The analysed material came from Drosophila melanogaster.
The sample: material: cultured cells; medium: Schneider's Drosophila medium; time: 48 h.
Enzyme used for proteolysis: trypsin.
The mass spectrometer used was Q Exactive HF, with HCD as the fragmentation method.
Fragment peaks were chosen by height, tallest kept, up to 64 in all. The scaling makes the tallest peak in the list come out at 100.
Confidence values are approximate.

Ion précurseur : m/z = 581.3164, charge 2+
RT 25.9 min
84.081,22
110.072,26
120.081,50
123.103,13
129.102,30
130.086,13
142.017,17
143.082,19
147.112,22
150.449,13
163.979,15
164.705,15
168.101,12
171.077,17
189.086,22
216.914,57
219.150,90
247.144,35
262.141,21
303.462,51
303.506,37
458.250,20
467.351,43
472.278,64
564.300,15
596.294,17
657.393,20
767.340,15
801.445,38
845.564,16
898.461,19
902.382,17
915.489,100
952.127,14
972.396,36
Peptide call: VFNGSGKPIDK
P(correct): 99%
Not ruled out: none found
Modifications: none; Explained intensity: 53%; Bond coverage: 6 of 10; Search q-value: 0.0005; From protein: V-type proton ATPase subunit B (Vha55, P31409); Location: 110-120
Ion assignments:
mz,ion
915.489,y9
219.150,a2
472.278,y4
120.081,imm. F
801.445,y8
247.144,b2
129.102,y1-H2O
147.112,y1
84.081,imm. K-NH3
262.141,y2
458.250,y9++
657.393,y6
898.461,y9-NH3
130.086,y1-NH3